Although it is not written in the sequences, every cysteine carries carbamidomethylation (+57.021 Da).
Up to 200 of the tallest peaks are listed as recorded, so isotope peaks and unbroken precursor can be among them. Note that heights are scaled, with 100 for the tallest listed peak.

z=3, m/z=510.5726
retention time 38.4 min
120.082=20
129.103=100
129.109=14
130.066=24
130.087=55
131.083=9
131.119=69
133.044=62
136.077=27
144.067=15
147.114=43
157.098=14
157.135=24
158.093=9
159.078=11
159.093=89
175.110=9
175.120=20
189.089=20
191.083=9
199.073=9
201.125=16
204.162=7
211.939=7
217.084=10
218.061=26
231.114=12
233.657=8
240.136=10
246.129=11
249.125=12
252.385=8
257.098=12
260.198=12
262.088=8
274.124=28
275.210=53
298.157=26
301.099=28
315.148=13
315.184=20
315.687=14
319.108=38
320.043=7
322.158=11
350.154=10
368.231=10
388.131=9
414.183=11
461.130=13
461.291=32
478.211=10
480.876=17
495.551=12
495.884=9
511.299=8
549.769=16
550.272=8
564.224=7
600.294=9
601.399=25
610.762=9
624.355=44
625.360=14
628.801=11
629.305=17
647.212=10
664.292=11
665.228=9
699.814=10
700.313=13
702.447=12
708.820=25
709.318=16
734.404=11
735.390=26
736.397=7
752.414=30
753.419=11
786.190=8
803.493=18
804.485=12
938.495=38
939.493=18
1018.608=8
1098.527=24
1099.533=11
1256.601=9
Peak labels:
  129.103 y1-H2O
  130.087 y1-NH3
  133.044 Imm-C(cam)
  136.077 Imm-Y
  147.114 y1
  159.093 Imm-W
  246.129 a2
  274.124 b2
  275.210 y2
  301.099 internal CGT-H2O
  319.108 internal CGT
  414.183 b4-H2O
  461.291 y3
  478.211 internal WQY
  549.769 y7(2+)
  550.272 y7(2+) M+1
  600.294 y8(2+)
  624.355 y4
  625.360 y4 M+1
  628.801 y9(2+)
  629.305 y9(2+) M+1
  664.292 internal WQYW
  699.814 y10-H2O(2+)
  700.313 y10-H2O(2+) M+1
  708.820 y10(2+)
  709.318 y10(2+) M+1
  735.390 y5-NH3
  736.397 y5-NH3 M+1
  752.414 y5
  753.419 y5 M+1
  938.495 y6
  939.493 y6 M+1
  1098.527 y7
  1099.533 y7 M+1
  1256.601 y9
Candidates:
1) LCGTCWQYWKK [very strong, 99%]
Chemical formula: C70H100N18O17S2 | Theoretical neutral mass: 1528.6955 Da | Source protein: Metastasis-associated protein MTA3 (LOC113504993, A0A7E5WRR6) | Residues whose order the peaks leave open: none

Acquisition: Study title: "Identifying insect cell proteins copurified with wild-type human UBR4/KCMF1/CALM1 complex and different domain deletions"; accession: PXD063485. The sample is from Trichoplusia ni. The sample: strain: High Five cells; material: purified recombinant human UBR4/KCMF1/CALM1 complex with copurified insect proteins; extract: HisTrap affinity and size-exclusion purification. Proteins were cut into peptides with trypsin. Mass spectrometer Orbitrap Exploris 480, fragmentation HCD.